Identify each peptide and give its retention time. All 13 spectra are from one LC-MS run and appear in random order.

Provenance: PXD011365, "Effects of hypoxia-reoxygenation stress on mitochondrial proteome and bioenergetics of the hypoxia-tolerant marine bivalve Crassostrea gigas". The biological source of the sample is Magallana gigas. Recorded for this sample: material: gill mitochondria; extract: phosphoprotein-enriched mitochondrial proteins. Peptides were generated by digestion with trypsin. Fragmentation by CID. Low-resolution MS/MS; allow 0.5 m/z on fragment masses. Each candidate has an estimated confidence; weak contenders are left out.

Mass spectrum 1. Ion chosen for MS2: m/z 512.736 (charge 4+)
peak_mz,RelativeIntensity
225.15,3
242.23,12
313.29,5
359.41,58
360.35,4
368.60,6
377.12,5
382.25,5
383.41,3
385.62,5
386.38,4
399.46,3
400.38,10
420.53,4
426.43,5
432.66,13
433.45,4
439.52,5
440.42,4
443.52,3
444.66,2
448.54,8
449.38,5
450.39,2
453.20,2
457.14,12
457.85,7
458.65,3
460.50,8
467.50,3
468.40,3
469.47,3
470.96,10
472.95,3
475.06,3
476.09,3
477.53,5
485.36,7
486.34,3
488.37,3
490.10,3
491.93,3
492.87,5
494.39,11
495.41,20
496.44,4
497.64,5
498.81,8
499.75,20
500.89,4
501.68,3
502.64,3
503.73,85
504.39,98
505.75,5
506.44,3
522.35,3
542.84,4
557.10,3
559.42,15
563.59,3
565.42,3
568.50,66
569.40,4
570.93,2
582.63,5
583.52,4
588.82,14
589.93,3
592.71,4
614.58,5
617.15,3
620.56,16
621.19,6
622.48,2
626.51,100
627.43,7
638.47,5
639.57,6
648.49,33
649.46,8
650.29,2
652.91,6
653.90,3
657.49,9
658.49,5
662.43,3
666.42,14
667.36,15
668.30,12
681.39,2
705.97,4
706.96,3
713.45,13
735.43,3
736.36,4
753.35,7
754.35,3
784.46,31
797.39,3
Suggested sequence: GNLHTDDC(cam)ESSDTKEIVK (confident, 99%)
Peak assignments:
mz,ion
359.41,y3
360.35,y3 isotope
432.66,y11³⁺
457.14,b8²⁺
460.50,y8²⁺
470.96,y12³⁺
488.37,y4
503.73,y9²⁺
559.42,y10-H2O²⁺
568.50,y10²⁺
588.82,y15³⁺
626.51,y16³⁺
648.49,y11²⁺
657.49,b12-H2O²⁺
666.42,b12²⁺
753.35,b7
754.35,b7 isotope
Recorded at 33.2 min

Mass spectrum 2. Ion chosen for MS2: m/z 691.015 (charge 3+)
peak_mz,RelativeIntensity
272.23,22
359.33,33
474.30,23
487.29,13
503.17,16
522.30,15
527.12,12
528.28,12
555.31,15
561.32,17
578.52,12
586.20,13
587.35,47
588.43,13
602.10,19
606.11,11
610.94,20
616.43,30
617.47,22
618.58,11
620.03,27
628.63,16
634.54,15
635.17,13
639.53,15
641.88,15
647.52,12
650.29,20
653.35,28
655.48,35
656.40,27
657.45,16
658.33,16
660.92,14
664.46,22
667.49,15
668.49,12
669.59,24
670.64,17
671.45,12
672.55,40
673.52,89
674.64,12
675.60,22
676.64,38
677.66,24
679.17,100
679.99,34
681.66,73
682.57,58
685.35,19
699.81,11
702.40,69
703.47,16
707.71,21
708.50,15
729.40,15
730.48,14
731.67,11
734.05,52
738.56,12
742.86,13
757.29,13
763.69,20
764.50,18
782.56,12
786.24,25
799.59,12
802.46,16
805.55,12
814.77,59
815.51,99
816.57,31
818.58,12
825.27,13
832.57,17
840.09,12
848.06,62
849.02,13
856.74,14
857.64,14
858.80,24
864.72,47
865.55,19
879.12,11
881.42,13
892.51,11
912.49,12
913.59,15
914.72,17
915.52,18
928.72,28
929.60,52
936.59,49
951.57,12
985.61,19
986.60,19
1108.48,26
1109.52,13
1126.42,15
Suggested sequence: QADETKPQSTGLLDLDSPR (confident, 99%)
Peak assignments:
mz,ion
272.23,y2
359.33,y3
474.30,y4
587.35,y5
588.43,y5 isotope
673.52,b6
674.64,b6 isotope
702.40,y6
703.47,y6 isotope
734.05,b14-H2O²⁺
742.86,b14²⁺
799.59,b15²⁺
814.77,y15²⁺
815.51,y7
816.57,y7 isotope
848.06,b16-H2O²⁺
879.12,y16²⁺
936.59,y17²⁺
985.61,y9 or b9
Recorded at 78.0 min

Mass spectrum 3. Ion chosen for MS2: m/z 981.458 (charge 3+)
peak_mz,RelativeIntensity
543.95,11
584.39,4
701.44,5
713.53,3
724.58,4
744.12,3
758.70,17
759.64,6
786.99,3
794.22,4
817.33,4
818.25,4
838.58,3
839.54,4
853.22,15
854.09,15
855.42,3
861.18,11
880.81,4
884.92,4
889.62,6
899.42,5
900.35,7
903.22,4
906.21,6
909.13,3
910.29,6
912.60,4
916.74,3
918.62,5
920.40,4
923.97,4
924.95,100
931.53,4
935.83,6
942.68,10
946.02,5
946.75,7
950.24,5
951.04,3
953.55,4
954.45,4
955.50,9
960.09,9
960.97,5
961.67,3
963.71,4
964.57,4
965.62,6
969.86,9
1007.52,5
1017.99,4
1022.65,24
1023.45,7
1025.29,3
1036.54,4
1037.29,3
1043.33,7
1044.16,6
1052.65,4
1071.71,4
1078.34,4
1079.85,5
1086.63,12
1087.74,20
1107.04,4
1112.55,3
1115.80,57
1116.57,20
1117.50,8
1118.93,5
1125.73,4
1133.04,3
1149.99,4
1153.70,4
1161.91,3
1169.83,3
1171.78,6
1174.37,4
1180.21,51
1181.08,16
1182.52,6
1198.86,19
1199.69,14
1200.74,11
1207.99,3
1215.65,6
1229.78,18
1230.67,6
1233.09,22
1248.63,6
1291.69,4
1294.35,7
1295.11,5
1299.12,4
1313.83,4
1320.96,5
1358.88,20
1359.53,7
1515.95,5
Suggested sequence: ILEEVEGEC(cam)YSFSEALPALSHFQMR (confident, 99%)
Peak assignments:
mz,ion
543.95,y9²⁺
584.39,b5
861.18,y15²⁺
899.42,b8
942.68,y16²⁺
1022.65,y17²⁺
1086.63,y9
1115.80,y19²⁺
1180.21,y20²⁺
1229.78,y21²⁺
1358.88,y23²⁺
Recorded at 153.1 min

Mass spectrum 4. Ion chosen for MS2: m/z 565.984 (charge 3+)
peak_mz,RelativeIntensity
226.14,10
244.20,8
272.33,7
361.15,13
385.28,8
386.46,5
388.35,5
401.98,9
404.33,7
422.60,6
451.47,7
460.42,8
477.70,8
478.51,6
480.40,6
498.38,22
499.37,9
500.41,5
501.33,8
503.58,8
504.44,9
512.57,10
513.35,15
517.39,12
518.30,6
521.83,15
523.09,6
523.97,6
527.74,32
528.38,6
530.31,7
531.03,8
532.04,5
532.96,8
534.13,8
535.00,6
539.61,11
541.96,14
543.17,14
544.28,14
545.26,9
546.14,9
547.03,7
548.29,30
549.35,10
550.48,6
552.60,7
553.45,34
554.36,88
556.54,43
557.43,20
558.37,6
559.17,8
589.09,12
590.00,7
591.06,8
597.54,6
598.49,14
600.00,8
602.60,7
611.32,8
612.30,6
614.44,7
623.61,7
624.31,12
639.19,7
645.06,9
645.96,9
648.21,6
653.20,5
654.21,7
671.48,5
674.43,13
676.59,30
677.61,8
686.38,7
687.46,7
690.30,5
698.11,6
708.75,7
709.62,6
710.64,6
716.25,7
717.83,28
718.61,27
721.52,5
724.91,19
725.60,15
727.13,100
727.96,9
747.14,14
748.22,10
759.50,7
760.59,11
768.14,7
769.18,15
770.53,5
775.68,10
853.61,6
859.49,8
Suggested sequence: DKTGVLGATQNIIHTK (confident, 99%)
Peak assignments:
mz,ion
226.14,b2-H2O
244.20,b2
385.28,y3
498.38,y4
499.37,y4 isotope
501.33,b5
513.35,y9²⁺
527.74,y15³⁺
541.96,y10²⁺
598.49,y11²⁺
600.00,b12²⁺
611.32,y5
614.44,b6
671.48,b7
676.59,y13²⁺
724.91,b14²⁺
727.13,y14²⁺
775.68,b15²⁺
853.61,y7
Recorded at 63.3 min

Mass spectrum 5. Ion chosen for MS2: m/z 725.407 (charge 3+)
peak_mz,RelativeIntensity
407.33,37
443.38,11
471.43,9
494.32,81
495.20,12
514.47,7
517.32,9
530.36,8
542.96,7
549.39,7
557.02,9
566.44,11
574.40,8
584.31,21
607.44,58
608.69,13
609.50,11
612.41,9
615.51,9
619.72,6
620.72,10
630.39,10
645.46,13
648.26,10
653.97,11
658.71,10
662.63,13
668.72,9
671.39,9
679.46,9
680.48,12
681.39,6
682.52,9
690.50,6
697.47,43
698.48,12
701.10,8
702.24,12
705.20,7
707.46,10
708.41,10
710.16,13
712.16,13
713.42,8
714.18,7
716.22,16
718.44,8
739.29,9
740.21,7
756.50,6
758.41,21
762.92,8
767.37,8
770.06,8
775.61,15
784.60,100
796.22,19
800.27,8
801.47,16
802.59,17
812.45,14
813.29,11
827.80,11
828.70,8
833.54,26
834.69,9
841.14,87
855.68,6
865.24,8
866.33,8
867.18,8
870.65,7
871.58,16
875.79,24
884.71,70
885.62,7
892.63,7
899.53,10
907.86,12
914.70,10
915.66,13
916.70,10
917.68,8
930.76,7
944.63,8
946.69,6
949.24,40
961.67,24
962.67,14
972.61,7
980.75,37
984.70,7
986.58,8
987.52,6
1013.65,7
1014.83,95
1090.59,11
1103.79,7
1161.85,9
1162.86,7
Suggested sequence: TIQQLLDSNAEQLLISFIK (confident, 99%)
Peak assignments:
mz,ion
407.33,y3
494.32,y4
495.20,y4 isotope
542.96,b10²⁺
584.31,b5
607.44,y5
671.39,b12²⁺
679.46,b6-H2O
680.48,b6-NH3
681.39,b6-NH3 isotope
697.47,b6
698.48,b6 isotope
775.61,b14-H2O²⁺
784.60,b14²⁺
796.22,y14²⁺
812.45,b7
833.54,y7
834.69,y7 isotope
841.14,b15²⁺
884.71,b16²⁺
899.53,b8
944.63,y8-NH3
949.24,b17-H2O²⁺
961.67,y8
962.67,y8 isotope
980.75,y17²⁺
1013.65,b9
1014.83,b18²⁺
1090.59,y9
Recorded at 158.9 min

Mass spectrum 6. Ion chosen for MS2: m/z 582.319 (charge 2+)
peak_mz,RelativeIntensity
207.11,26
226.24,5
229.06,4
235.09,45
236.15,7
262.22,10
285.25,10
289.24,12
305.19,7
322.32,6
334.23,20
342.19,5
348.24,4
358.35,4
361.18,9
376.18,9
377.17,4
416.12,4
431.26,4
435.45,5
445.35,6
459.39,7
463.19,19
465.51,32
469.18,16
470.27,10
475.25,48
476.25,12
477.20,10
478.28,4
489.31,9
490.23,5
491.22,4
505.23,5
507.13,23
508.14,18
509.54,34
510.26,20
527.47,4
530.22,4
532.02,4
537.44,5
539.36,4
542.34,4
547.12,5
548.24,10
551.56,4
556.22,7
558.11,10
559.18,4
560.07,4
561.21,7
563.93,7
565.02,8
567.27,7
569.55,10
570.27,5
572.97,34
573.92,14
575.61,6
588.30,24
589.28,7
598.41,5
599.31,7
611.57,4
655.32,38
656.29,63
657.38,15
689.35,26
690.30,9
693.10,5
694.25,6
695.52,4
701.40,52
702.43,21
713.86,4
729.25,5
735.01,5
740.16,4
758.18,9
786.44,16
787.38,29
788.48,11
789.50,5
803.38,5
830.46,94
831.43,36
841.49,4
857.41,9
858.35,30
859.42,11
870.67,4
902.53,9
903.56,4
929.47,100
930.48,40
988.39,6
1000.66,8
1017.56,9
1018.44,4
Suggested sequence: YAVELINVDK (confident, 99%)
Peak assignments:
mz,ion
207.11,a2
235.09,b2
262.22,y2
334.23,b3
361.18,y3
463.19,b4
465.51,y8²⁺
475.25,y4
476.25,y4 isotope
548.24,a5
570.27,y5-H2O
572.97,prec-H2O²⁺
588.30,y5
589.28,y5 isotope
689.35,b6
690.30,b6 isotope
701.40,y6
702.43,y6 isotope
786.44,b7-NH3
803.38,b7
830.46,y7
831.43,y7 isotope
902.53,b8
903.56,b8 isotope
929.47,y8
930.48,y8 isotope
1000.66,y9
1017.56,b9
1018.44,b9 isotope
Recorded at 84.2 min

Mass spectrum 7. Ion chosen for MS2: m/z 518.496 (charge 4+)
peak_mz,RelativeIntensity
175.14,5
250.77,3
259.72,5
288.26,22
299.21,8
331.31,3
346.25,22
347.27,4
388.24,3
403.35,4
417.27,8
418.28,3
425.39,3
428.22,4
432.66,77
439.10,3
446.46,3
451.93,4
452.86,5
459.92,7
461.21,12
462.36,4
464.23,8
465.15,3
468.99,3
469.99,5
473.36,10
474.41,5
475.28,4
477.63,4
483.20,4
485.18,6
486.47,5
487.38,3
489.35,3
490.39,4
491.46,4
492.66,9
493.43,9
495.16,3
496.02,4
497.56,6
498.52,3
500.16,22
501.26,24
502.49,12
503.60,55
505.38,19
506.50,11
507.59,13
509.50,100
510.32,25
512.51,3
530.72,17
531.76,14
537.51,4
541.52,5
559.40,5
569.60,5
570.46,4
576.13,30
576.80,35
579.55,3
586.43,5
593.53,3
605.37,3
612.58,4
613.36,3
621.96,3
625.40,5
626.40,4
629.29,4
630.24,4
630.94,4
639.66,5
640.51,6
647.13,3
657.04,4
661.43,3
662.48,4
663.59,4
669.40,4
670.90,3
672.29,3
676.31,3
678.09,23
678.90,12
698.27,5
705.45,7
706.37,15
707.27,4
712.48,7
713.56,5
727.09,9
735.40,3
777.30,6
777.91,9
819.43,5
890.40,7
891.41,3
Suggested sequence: YYHLVKPHDSDPTGDGNR (confident, 99%)
Peak assignments:
mz,ion
175.14,y1
299.21,a2
346.25,y3
461.21,y4
462.36,y4 isotope
464.23,b3
500.16,y5-H2O
501.26,y5-NH3
576.13,b15³⁺
676.31,b5
727.09,b12²⁺
Recorded at 35.8 min

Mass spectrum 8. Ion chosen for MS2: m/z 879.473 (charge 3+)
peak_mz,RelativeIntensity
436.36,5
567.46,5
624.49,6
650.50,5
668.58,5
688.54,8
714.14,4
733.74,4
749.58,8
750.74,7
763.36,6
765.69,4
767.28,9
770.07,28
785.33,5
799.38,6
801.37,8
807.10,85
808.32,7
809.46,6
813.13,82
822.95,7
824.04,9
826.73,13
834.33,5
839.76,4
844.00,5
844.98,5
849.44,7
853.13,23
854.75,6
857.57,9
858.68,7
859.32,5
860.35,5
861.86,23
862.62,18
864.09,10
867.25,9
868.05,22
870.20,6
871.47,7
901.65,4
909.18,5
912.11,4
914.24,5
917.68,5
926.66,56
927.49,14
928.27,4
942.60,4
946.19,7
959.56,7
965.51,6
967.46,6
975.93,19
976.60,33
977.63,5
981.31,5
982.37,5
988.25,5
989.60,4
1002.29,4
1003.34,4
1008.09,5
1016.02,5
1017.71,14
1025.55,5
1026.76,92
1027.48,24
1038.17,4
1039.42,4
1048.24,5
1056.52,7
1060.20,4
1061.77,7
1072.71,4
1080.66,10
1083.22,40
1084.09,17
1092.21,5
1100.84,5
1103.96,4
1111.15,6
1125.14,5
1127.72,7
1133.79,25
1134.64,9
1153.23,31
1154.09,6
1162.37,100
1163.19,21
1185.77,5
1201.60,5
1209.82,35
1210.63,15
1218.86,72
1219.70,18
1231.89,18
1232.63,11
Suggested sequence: SILGTLTVEAIYQDRDQFAQLVR (confident, 99%)
Peak assignments:
mz,ion
688.54,y11²⁺
770.07,y12²⁺
785.33,b8
813.13,y21³⁺
826.73,y13²⁺
853.13,y14-H2O²⁺
861.86,y14²⁺
926.66,y15²⁺
975.93,y16²⁺
976.60,y8
977.63,y8 isotope
1026.76,y17²⁺
1080.66,b11-H2O
1083.22,y18²⁺
1133.79,y19²⁺
1153.23,y20-H2O²⁺
1162.37,y20²⁺
1209.82,y21-H2O²⁺
1218.86,y21²⁺
1231.89,b22²⁺
Recorded at 156.6 min

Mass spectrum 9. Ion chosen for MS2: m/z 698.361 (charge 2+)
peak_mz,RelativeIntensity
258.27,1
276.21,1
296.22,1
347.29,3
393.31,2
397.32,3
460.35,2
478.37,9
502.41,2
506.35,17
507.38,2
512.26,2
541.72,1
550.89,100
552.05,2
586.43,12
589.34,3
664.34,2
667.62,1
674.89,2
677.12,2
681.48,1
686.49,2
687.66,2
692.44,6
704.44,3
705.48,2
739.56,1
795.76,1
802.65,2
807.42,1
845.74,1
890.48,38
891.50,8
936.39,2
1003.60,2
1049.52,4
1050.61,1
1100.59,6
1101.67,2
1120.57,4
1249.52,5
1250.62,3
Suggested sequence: (pyro)-QLAPIWDELAEK (confident, 99%)
Peak assignments:
mz,ion
276.21,y2
347.29,y3
393.31,b4
460.35,y4
478.37,a5
506.35,b5
507.38,b5 isotope
550.89,y9²⁺
586.43,y10²⁺
589.34,y5
692.44,b6
704.44,y6
705.48,y6 isotope
807.42,b7
890.48,y7
891.50,y7 isotope
1049.52,b9
1050.61,b9 isotope
1100.59,y9
1101.67,y9 isotope
1120.57,b10
1249.52,b11
1250.62,b11 isotope
Recorded at 152.5 min

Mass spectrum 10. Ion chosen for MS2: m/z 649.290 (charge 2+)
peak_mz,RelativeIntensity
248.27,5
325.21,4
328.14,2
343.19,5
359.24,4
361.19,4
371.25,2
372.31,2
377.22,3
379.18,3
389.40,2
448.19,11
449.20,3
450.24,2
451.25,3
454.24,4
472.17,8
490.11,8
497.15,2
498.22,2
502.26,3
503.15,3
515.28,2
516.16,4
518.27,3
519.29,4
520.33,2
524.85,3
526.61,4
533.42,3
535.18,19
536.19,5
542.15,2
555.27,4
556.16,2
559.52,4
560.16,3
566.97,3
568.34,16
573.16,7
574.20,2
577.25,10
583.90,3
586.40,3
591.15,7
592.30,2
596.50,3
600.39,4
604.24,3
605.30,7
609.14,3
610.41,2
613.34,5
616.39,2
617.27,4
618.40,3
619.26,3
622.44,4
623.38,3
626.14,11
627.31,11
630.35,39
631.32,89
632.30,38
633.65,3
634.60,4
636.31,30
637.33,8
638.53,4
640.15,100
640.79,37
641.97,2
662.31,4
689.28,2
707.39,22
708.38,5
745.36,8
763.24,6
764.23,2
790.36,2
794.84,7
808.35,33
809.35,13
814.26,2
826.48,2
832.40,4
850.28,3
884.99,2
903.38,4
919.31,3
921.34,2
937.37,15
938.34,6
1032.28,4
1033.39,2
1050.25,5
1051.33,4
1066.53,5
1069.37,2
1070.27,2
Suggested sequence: SGSEETATSAETK (confident, 99%)
Peak assignments:
mz,ion
377.22,y3
448.19,y4
449.20,y4 isotope
472.17,b5-H2O
490.11,b5
535.18,y5
536.19,y5 isotope
568.34,y11-H2O²⁺
573.16,b6-H2O
574.20,b6-H2O isotope
577.25,y11²⁺
591.15,b6
592.30,b6 isotope
636.31,y6
637.33,y6 isotope
640.15,prec-H2O²⁺
689.28,y7-H2O
707.39,y7
708.38,y7 isotope
745.36,b8-H2O
763.24,b8
764.23,b8 isotope
790.36,y8-H2O
808.35,y8
809.35,y8 isotope
850.28,b9
903.38,b10-H2O
921.34,b10
937.37,y9
938.34,y9 isotope
1066.53,y10
Recorded at 9.7 min

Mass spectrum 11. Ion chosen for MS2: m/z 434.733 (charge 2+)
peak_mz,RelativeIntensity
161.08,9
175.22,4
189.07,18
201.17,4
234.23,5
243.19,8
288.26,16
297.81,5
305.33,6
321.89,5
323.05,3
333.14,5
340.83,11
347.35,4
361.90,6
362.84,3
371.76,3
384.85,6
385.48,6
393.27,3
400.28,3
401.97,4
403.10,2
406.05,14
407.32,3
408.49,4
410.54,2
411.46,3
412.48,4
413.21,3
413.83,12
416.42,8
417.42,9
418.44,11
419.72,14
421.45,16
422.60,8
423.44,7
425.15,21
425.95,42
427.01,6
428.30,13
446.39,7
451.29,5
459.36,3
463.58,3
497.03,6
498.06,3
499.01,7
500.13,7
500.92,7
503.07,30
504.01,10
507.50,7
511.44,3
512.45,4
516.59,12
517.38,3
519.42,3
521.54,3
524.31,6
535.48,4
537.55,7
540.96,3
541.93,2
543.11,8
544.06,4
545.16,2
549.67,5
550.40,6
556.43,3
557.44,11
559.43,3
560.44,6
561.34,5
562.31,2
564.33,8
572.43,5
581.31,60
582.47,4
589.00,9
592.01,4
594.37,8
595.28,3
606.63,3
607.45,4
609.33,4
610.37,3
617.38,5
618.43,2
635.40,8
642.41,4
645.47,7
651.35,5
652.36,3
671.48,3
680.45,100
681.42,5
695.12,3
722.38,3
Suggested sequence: GMVYLASK (confident, 99%)
Peak assignments:
mz,ion
161.08,a2
189.07,b2
234.23,y2
288.26,b3
305.33,y3
340.83,y6²⁺
418.44,y4
425.95,prec-H2O²⁺
451.29,b4
581.31,y5
582.47,y5 isotope
617.38,b6-H2O
618.43,b6-H2O isotope
635.40,b6
680.45,y6
681.42,y6 isotope
722.38,b7
Recorded at 47.1 min

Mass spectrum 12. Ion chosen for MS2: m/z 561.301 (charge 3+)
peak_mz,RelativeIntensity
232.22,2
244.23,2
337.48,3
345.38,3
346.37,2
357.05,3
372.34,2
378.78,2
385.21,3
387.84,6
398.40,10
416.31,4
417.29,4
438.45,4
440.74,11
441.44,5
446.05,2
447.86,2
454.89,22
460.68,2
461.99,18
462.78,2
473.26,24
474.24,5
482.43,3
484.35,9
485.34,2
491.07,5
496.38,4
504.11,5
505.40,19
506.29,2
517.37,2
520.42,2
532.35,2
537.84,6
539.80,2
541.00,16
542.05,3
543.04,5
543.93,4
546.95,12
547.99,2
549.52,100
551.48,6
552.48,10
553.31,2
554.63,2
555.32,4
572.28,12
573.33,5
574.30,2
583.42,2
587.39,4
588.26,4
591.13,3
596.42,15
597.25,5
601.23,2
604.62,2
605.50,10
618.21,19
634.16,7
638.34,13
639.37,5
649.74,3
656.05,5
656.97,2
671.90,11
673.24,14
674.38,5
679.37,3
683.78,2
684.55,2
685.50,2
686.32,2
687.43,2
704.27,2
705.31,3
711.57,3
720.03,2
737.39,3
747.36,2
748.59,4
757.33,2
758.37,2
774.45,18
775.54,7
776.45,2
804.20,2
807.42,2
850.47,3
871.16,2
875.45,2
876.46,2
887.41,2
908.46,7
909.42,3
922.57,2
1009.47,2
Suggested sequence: WEREPPITTVTQPK (confident, 99%)
Peak assignments:
mz,ion
244.23,y2
387.84,y7²⁺
398.40,b6²⁺
454.89,b7²⁺
473.26,y4
474.24,y4 isotope
505.40,b8²⁺
546.95,b9-H2O²⁺
572.28,y5
573.33,y5 isotope
596.42,b10-H2O²⁺
601.23,b4
605.50,b10²⁺
673.24,y6
674.38,y6 isotope
774.45,y7
775.54,y7 isotope
908.46,b7
909.42,b7 isotope
1009.47,b8
Recorded at 57.5 min

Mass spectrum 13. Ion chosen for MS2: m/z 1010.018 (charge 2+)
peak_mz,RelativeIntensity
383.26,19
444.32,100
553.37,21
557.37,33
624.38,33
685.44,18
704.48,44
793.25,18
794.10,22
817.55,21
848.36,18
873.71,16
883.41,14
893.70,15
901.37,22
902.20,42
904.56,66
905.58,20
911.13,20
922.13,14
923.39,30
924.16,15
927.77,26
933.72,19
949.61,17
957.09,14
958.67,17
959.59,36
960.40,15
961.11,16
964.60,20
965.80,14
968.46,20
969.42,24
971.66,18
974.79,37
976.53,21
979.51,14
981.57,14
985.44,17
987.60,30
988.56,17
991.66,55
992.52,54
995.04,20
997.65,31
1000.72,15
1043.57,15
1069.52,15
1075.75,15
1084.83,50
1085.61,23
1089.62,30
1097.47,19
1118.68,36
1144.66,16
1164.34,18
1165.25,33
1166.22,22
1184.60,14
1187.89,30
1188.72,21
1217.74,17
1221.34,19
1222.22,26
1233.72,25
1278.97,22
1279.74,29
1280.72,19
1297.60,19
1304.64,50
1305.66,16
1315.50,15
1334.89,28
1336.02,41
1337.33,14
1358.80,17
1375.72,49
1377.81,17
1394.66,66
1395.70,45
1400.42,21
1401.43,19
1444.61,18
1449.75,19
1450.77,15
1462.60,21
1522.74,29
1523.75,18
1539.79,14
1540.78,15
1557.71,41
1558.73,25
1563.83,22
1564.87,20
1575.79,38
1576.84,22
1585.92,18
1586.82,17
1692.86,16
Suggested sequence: TPQENDTDTLSLFLPISK (confident, 99%)
Peak assignments:
mz,ion
444.32,y4
557.37,y5
685.44,b6
704.48,y6
817.55,y7
883.41,b8-H2O
901.37,b8
904.56,y8
905.58,y8 isotope
911.13,y16²⁺
959.59,y17²⁺
985.44,b9-NH3
1097.47,b10-H2O
1118.68,y10
1184.60,b11-H2O
1233.72,y11
1297.60,b12-H2O
1334.89,y12
1444.61,b13-H2O
1449.75,y13
1450.77,y13 isotope
1462.60,b13
1563.83,y14
1564.87,y14 isotope
1575.79,b14
1576.84,b14 isotope
1692.86,y15
Recorded at 140.7 min